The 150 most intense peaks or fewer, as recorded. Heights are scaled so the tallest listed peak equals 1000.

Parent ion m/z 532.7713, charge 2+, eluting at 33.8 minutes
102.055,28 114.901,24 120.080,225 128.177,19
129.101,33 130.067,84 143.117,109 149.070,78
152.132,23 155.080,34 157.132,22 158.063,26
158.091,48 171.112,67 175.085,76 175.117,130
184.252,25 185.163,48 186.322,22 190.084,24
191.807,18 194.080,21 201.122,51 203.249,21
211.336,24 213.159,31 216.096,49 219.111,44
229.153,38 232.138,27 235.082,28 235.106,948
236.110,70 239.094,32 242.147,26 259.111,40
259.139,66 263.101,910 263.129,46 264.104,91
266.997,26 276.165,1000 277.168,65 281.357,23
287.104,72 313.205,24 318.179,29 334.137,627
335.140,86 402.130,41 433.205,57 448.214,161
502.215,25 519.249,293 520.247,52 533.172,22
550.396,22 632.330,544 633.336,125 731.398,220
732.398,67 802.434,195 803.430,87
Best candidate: DFAVLAGDTR
P(correct): 99%
Not ruled out: none in contention
Elemental formula: C46H73N13O16
Calculated monoisotopic mass: 1063.5298 Da
Intensity explained: 85%
Bonds covered: 7 of 9
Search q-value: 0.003
Protein match: Proteasome core particle subunit beta 6 (DASC09_023450, A0AAV5QJ92)
Protein positions: 39-48
Peptide ends: one end was not made by the enzyme
Fragment annotation: 120.08: imm. F; 143.12: internal AV-CO; 158.09: y1-NH3+; 171.11: internal AV; 175.12: y1+; 185.16: internal VL-CO; 213.16: internal VL; 219.11: internal FA; 235.11: a2+; 236.11: a2+ isotope; 242.15: internal LAG; 259.14: y2-NH3+; 263.10: b2+; 264.10: b2+ isotope; 276.17: y2+; 277.17: y2+ isotope; 318.18: internal FAV; 334.14: b3+; 335.14: b3+ isotope; 433.21: b4+; 448.21: y4+; 519.25: y5+; 520.25: y5+ isotope; 632.33: y6+; 633.34: y6+ isotope; 731.40: y7+; 732.40: y7+ isotope; 802.43: y8+; 803.43: y8+ isotope

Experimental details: The origin of the sample is Saccharomycopsis capsularis. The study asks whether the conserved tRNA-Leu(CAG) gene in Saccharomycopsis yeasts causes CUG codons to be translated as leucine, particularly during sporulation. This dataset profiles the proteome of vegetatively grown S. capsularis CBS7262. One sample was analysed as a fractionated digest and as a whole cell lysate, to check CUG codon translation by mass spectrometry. Conditions of this sample: strain: CBS7262; material: cells; time: vegetative growth, 3 days; medium: YPD agar. Cleavage enzyme: trypsin. Spectra from Q Exactive, fragmentation method HCD.